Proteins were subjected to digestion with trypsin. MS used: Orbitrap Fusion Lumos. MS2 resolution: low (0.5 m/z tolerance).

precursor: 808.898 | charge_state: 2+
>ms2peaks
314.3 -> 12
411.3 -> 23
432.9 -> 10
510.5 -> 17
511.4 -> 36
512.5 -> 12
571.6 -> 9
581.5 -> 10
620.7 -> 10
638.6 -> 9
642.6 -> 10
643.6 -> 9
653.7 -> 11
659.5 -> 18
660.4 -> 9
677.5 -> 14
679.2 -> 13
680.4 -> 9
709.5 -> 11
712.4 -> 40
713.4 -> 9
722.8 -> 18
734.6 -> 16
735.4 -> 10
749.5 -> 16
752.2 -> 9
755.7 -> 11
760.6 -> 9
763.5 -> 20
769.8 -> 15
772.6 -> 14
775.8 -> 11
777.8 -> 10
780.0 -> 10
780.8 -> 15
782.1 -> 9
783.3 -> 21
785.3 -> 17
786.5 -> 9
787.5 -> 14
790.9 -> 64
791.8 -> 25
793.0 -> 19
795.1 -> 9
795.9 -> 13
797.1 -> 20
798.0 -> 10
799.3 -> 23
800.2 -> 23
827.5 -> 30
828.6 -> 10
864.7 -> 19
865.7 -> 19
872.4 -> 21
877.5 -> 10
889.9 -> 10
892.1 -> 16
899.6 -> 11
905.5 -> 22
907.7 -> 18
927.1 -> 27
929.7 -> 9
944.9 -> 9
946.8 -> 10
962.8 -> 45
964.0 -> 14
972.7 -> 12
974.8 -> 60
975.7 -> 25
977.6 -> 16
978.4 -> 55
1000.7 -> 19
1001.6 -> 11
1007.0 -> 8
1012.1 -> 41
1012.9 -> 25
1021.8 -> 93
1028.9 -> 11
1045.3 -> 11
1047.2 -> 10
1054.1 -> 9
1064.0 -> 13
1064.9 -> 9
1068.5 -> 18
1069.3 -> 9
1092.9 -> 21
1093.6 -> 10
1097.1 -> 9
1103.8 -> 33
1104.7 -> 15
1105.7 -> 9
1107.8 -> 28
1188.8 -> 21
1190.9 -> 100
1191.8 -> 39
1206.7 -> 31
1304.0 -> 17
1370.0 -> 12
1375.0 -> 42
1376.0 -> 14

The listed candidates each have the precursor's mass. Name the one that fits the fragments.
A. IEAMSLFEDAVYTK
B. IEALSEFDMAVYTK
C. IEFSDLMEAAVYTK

(B)
Matched b and y ions: 11 for A, 17 for B and 8 for C.

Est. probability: 0.99
Peak identities:
411.3 → y3 +YTK
510.5 → y4 +V
581.5 → y5 +A
712.4 → y6 +M
827.5 → y7 +D
974.8 → y8 +F
1103.8 → y9 +E
1190.9 → y10 +S
1304.0 → y11 +L
1375.0 → y12 +A
314.3 → b3 +IEA
905.5 → b8
1107.8 → b10 +MA
1206.7 → b11 +V
1370.0 → b12 +Y
772.6 → b7-H2O
1188.8 → b11-H2O
800.2 → precursor-H2O(2+)
713.4 → y6 iso1
828.6 → y7 iso1
975.7 → y8 iso1
1104.7 → y9 iso1
1191.8 → y10 iso1
1376.0 → y12 iso1